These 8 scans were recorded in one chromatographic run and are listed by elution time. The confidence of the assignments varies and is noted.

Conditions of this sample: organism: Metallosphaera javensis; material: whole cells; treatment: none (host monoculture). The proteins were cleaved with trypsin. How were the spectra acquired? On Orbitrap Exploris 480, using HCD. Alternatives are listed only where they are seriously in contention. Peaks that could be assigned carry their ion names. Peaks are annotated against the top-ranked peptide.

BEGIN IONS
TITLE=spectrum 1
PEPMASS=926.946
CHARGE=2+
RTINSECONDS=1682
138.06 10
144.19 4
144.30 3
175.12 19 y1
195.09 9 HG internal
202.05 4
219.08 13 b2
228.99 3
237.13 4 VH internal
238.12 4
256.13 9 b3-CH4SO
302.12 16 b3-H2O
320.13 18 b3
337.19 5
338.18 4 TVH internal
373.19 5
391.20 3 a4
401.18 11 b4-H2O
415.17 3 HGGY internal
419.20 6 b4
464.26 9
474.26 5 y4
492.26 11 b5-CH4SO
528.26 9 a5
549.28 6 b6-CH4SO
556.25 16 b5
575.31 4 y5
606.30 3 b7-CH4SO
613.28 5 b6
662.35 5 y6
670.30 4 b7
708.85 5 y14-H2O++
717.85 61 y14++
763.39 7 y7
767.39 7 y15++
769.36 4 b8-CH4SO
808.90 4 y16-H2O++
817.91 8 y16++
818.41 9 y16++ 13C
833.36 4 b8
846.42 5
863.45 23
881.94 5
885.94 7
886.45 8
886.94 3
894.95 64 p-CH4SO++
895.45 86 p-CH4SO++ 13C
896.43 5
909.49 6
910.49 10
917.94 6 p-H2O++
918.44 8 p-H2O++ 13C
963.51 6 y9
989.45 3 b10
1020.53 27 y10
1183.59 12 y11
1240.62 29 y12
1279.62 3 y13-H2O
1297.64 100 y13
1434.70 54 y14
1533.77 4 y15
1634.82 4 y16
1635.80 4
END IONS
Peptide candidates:
  AM[Oxidation]TVHGGYGVTTSTGLER	99%
Intensity explained: 85%
Order taken from the database: A1-M2, G15-E17

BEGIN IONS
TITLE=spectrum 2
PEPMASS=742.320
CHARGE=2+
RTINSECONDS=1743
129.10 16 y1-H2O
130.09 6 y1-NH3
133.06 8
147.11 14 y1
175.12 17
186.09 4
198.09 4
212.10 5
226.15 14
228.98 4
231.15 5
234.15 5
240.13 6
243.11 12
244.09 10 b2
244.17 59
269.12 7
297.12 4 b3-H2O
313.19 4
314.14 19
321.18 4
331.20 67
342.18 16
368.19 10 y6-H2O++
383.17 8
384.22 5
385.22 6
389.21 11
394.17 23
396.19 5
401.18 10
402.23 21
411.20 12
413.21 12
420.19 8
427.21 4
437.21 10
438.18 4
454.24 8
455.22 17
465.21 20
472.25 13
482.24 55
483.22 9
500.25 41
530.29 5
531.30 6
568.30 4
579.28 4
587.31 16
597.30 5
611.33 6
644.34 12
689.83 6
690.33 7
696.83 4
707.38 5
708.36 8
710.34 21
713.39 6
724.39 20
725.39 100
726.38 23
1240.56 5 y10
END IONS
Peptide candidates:
  DQADWDYDEAKK	60%

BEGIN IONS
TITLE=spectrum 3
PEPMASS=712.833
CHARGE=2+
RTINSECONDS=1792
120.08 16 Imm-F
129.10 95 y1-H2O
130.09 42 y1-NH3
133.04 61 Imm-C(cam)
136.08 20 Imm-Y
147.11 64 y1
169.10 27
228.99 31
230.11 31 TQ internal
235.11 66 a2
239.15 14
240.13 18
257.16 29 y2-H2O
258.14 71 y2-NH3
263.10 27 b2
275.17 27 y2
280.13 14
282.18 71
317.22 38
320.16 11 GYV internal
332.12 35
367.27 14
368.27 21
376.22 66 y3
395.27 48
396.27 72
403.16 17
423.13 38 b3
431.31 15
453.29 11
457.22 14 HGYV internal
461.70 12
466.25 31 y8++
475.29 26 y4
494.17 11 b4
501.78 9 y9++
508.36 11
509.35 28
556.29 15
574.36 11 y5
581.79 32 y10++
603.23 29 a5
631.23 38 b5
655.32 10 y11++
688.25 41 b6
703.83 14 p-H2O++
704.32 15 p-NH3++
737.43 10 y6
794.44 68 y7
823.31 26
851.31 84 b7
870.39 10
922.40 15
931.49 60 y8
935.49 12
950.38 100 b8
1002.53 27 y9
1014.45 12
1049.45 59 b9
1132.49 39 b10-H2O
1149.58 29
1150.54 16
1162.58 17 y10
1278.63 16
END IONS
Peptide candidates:
  DFC[Carbamidomethyl]AHGYVVTQK	99%
Intensity explained: 69%
Order taken from the database: none

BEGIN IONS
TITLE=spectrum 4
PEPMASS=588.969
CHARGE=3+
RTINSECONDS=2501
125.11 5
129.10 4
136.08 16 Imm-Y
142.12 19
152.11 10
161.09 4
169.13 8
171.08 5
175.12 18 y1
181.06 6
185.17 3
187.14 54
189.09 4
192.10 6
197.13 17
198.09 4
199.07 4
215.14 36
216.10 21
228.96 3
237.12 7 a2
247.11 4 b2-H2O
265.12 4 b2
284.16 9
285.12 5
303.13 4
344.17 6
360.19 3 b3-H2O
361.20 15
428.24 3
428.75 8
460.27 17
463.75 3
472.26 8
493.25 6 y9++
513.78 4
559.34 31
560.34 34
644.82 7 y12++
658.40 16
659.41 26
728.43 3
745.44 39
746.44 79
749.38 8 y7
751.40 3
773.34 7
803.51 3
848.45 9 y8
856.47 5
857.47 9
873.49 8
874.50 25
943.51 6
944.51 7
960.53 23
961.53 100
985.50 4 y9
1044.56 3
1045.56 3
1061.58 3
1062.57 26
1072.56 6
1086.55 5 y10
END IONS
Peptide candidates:
  YTLVAMTHVETSTGVR	90%
Intensity explained: 11%
Order taken from the database: Y1-T2, L3-V4, A5-M6, E10-V15
Probably co-isolated: LTSQSVVVWR/2 at m/z 587.83, with 215.14 b2, 361.20 y2, 460.27 y3, 559.34 y4, 658.40 y5, 745.44 y6, 873.49 y7, 960.53 y8, 1061.58 y9

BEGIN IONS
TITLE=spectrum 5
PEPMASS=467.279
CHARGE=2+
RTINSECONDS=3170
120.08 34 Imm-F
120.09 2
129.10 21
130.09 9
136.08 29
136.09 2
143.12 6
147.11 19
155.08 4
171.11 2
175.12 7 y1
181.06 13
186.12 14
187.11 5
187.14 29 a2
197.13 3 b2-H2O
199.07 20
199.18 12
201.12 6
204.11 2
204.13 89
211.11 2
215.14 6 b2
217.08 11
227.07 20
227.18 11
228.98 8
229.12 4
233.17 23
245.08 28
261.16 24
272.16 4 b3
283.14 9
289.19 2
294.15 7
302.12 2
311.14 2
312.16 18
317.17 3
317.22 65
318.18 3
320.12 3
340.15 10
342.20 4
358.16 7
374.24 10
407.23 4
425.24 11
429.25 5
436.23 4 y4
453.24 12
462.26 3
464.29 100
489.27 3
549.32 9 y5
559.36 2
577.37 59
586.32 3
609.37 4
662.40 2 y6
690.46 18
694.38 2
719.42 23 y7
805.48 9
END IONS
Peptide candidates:
  TIGIIGFGR	90%
Intensity explained: 14%
Order taken from the database: T1-I2, G6-G8

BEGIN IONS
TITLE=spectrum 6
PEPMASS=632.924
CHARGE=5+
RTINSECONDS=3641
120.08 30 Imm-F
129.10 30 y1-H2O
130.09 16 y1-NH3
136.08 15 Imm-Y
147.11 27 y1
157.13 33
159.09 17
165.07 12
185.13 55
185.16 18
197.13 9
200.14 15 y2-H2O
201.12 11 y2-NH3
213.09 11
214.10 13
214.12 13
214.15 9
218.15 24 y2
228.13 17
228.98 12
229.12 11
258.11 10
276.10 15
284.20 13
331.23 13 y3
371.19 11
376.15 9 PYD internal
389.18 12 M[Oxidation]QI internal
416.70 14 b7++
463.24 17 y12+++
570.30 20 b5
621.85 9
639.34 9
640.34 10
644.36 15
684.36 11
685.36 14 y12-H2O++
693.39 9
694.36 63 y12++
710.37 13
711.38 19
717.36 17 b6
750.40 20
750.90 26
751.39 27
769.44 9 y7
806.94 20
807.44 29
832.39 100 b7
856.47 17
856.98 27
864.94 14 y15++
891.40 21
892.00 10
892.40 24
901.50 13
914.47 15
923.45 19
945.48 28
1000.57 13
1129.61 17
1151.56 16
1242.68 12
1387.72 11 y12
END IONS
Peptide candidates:
  LRNEGFDVM[Oxidation]QIINLNPYDKDHAMVLAK	90%
Intensity explained: 40%
Order taken from the database: L1-G5, V8-I12, N13-N15, P16-D20, H21-V24
Probably co-isolated: IAVLDAALEVEKPEISAK/3 at m/z 632.69, with 185.13 b2, 284.20 b3, 644.36 y6, 901.50 y8, 1000.57 y9, 1129.61 y10

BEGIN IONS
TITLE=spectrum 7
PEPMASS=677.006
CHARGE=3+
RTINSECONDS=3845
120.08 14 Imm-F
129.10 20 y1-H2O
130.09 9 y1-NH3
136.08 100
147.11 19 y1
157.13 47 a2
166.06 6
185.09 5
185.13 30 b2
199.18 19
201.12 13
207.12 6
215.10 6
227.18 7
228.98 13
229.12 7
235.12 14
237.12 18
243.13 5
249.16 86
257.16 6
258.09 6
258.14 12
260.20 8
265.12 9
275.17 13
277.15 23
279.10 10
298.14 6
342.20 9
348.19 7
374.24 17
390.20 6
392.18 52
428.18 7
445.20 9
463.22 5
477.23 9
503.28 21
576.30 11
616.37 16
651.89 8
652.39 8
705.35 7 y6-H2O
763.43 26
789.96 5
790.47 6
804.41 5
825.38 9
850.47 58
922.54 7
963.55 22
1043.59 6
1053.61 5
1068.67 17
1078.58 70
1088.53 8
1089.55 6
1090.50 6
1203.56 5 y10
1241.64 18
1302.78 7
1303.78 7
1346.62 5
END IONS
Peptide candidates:
  AIASPWSILDDHQDFVSK	60%

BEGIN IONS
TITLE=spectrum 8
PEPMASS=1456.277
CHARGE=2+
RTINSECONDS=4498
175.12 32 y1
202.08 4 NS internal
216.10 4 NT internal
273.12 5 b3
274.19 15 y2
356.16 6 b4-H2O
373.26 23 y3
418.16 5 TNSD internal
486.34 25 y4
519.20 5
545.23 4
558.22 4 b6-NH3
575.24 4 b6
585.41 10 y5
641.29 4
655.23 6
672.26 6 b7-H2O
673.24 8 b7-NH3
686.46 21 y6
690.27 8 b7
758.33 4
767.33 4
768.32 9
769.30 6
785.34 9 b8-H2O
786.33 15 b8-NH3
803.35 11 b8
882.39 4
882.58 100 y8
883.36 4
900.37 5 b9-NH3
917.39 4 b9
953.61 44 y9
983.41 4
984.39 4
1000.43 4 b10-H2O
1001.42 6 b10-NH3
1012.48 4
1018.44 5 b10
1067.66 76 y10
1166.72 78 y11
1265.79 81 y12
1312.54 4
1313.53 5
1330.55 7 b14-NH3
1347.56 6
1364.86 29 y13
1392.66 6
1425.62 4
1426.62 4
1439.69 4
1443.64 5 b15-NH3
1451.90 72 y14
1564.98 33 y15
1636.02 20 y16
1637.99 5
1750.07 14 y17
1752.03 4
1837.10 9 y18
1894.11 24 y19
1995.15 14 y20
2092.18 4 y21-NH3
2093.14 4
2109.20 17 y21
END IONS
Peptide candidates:
  GNTTNSDINTGSNALSVVVNAPVTVIVVR	99%
Intensity explained: 89%
Order taken from the database: G1-T3, T4-S6, P22-V23